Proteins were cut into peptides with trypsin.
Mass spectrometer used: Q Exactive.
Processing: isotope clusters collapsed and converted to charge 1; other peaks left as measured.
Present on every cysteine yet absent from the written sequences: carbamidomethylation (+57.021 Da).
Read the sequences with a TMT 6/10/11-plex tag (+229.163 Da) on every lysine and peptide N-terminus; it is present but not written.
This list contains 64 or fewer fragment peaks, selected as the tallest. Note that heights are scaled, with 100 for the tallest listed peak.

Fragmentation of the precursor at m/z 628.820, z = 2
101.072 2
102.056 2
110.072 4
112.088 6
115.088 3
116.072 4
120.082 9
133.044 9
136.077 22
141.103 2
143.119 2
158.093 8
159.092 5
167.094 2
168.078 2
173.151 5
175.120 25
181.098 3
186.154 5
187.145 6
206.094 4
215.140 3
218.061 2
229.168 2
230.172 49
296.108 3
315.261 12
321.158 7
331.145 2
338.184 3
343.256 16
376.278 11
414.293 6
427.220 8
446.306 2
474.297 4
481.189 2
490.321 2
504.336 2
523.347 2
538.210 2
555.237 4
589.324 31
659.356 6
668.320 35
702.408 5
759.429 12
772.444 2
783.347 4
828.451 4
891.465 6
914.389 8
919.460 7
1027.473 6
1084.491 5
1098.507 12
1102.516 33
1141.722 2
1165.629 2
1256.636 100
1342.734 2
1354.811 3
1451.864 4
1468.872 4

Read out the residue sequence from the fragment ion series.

With a charge of 2+, the precursor at m/z 628.820 amounts to 1255.625 Da as a neutral molecule.

Stepping through the y ions from the C-terminus, beginning from water plus a proton (19.018):
y1 175.120: +156.102 = R
y2 338.184: +163.064 = Y
y4 555.237: +217.053 = possibly C(+57.02) + G (order not shown)
y5 668.320: +113.083 = L/I
y6 783.347: +115.027 = D
y7 914.389: +131.042 = M
Step from the final y ion to the whole peptide (MH+): 342.24 = L/I with the terminal +229.16

b ladder, read from the N-terminal end, beginning with a proton (1.007):
b1 343.256: +342.249 = L/I with the terminal +229.16
b2 474.297: +131.041 = M
b3 589.324: +115.027 = D
b4 702.408: +113.084 = L/I
b5 759.429: +57.021 = G
b6 919.460: +160.031 = C(+57.02)
Delta mass, final b ion to full peptide (MH+ minus water): 319.16 = possibly R + Y (order not shown)

LMDLGCYR matches; calculated mass 1255.626 Da. The masses do not tell L from I, so that choice is not read from the ladders.

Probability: 99%
Marked peaks: [(112.088, "imm R-NH3"), (133.044, "imm C(cam)"), (136.077, "imm Y"), (158.093, "y1-NH3+"), (175.120, "y1+"), (230.172, "intact tag"), (315.261, "a1+"), (321.158, "y2-NH3+"), (331.145, "int(LGC)"), (338.184, "y2+"), (343.256, "b1+"), (446.306, "a2+"), (474.297, "b2+"), (481.189, "y3-NH3+"), (538.210, "y4-NH3+"), (555.237, "y4+"), (589.324, "b3+"), (668.320, "y5+"), (702.408, "b4+"), (759.429, "b5+"), (783.347, "y6+"), (891.465, "a6+"), (914.389, "y7+"), (919.460, "b6+"), (1256.636, "prec+")]